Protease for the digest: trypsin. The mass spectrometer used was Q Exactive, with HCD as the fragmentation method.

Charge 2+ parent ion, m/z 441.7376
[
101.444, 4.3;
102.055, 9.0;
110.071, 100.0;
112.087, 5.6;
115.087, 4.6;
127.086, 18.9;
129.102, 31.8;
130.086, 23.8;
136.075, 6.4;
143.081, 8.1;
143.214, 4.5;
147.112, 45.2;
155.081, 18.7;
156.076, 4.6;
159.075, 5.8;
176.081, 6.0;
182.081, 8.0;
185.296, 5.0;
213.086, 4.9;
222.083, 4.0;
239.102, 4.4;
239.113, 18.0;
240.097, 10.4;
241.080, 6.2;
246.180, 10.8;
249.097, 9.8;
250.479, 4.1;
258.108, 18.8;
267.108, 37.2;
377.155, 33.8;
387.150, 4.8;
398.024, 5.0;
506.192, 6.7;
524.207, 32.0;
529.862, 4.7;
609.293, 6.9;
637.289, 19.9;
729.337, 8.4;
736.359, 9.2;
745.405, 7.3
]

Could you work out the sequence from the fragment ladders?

A neutral mass of 881.461 Da follows from the precursor at m/z 441.7376 with charge 2+.

y ions in order from the C-terminus, measured from water plus a proton (19.018):
y1 147.112: +128.094 = K
y2 246.180: +99.068 = V
y? 745.405: +499.225 = a gap of unknown composition
Gap from the last y ion to MH+: 137.06 = H

Start at 1.007 (a proton) and follow the b series from the N-terminus:
b2 267.108: +266.101 = a gap that could be E + H
b4 524.207: +257.099 = a gap that could be A + W, or C(+57.02) + P, or E + Q
b5 637.289: +113.082 = L/I
b6 736.359: +99.070 = V
Between the last b ion and the whole peptide (MH+ - H2O): 128.10 = K

Across the two ladders, b 267.108 to the complement of y 745.405: 129.04 = E

Putting the steps together: HE<257.099>LVK. This is not a full sequence. Mass does not tell L from I, so L stands for either.

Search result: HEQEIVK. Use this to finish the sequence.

Gap 257.099 -> QE (257.101)
Its calculated mass is 881.461 Da, and the precursor gives 881.461.

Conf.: 98%
Matched peaks: 102.06 imm. E, 110.07 imm. H, 129.10 y1-H2O, 130.09 y1-NH3, 147.11 y1, 239.11 a2, 240.10 internal EQ-H2O, 246.18 y2, 249.10 b2-H2O, 258.11 internal EQ, 267.11 b2, 377.16 b3-H2O, 387.15 internal EQE, 506.19 b4-H2O, 524.21 b4, 609.29 a5, 637.29 b5, 736.36 b6, 745.41 y6